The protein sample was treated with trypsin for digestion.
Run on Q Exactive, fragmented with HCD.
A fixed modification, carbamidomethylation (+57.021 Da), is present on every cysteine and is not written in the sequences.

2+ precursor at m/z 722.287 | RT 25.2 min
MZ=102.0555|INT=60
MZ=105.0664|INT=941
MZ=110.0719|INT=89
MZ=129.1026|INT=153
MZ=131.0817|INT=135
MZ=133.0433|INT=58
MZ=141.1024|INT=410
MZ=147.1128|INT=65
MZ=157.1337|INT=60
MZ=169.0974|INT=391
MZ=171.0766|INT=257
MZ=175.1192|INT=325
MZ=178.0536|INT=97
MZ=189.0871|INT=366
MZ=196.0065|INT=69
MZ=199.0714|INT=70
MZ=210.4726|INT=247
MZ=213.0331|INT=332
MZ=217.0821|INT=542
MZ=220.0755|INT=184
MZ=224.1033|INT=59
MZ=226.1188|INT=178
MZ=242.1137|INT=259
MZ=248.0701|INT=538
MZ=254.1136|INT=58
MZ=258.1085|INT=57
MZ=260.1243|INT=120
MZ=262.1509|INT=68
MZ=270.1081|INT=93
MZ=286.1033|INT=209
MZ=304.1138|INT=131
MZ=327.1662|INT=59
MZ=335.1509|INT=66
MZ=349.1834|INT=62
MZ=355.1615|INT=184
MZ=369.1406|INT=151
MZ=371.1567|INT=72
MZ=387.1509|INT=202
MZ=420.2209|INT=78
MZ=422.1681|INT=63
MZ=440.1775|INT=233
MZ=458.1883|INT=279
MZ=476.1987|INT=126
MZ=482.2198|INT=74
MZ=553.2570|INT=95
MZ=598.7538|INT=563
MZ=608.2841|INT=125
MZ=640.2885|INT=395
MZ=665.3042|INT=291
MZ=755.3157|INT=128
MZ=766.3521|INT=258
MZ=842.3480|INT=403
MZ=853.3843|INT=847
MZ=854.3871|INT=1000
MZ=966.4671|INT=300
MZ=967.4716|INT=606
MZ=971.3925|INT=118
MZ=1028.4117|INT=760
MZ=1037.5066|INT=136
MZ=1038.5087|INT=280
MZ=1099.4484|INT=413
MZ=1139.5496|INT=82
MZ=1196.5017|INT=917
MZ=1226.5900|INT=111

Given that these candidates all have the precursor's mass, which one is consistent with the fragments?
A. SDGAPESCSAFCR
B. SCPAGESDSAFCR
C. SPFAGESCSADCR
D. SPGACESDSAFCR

B
How many b and y ions does each candidate match? 5 for A, 13 for B, 2 for C and 9 for D.

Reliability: 99%
Marked peaks:
m/z 102.0555: immonium E
m/z 133.0433: immonium C(cam)
m/z 175.1192: y1
m/z 220.0755: a2
m/z 226.1188: int(PAG)
m/z 248.0701: b2
m/z 258.1085: int(AGE)
m/z 335.1509: y2
m/z 355.1615: int(PAGE)
m/z 482.2198: y3
m/z 553.2570: y4
m/z 598.7538: y11^2
m/z 640.2885: y5
m/z 755.3157: y6
m/z 842.3480: y7
m/z 971.3925: y8
m/z 1028.4117: y9
m/z 1099.4484: y10
m/z 1196.5017: y11
Probably co-isolated: SESTAISTGGMASSR, 2+, precursor 721.33. Ions: b2 217.0821, y2 262.1509, b3 304.1138, y3 349.1834, y4 420.2209, b5 476.1987, y6 608.2841, y7 665.3042, y8 766.3521, y9 853.3843, y10 966.4671, y11 1037.5066